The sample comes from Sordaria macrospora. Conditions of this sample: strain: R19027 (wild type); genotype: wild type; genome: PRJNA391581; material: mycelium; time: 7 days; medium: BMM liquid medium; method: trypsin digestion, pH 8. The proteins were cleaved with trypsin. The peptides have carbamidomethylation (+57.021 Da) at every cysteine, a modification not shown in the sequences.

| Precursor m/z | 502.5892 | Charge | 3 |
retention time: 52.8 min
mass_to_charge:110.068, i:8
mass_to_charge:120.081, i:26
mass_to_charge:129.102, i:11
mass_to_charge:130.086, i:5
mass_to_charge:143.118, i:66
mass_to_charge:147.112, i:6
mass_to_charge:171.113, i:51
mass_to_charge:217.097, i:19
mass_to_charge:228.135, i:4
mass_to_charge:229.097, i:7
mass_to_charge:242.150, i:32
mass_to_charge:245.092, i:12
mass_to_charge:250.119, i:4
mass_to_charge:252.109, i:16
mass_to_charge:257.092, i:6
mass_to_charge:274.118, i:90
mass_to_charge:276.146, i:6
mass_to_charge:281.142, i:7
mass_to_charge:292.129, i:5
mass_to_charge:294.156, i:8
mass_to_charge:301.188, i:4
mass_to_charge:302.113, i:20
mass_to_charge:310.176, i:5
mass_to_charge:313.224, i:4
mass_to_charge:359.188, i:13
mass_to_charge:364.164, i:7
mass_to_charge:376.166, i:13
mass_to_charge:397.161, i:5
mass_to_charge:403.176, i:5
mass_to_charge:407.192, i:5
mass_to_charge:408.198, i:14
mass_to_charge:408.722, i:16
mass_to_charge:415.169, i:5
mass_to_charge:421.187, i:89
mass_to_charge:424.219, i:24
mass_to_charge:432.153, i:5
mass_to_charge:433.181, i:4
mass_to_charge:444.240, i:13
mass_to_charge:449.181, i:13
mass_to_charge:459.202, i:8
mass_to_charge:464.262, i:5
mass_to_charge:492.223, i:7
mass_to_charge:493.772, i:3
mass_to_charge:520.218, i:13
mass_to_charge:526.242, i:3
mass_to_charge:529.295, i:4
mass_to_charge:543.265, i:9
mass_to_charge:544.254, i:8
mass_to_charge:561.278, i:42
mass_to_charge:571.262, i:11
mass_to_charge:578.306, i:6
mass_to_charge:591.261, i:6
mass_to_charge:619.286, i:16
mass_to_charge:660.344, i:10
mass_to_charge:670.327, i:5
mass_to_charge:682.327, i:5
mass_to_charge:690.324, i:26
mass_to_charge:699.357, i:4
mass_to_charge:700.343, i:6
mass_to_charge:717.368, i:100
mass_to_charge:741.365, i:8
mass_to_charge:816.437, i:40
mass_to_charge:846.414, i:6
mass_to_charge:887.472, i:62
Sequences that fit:
#1 GD(-18.01)FFAVAVGVHNYK, 0.85
Calculated mass: 1504.7463 Da; Cleavages seen: 11 of 13; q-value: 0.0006
Fragment ions: 717.368 [y6]; 274.118 [a3]; 421.187 [a4]; 143.118 [AV-CO internal]; 887.472 [y8]; 171.113 [AV internal]; 561.278 [y4]; 816.437 [y7]; 242.150 [AVA internal]; 120.081 [F immonium]; 690.324 [b7]; 424.219 [y3]; 302.113 [b3]; 217.097 [D(-18.01)F-CO internal]; 408.722 [y7²⁺]; 252.109 [HN internal]; 619.286 [b6]; 408.198 [GVHN internal]; 359.188 [y6²⁺]; 449.181 [b4]; 444.240 [y8²⁺]; 520.218 [b5]; 245.092 [D(-18.01)F internal]; 129.102 [y1-H2O]; 660.344 [y5]; 543.265 [y4-H2O]; 294.156 [GVH internal]; 544.254 [y4-NH3]; 492.223 [a5]; 281.142 [y4²⁺]; 700.343 [y6-NH3]; 147.112 [y1]; 846.414 [b9]; 310.176 [y2]; 130.086 [y1-NH3]; 415.169 [HNY internal]; 407.192 [y3-NH3]; 228.135 [AVG internal]; 529.295 [y10²⁺]; 493.772 [y9²⁺]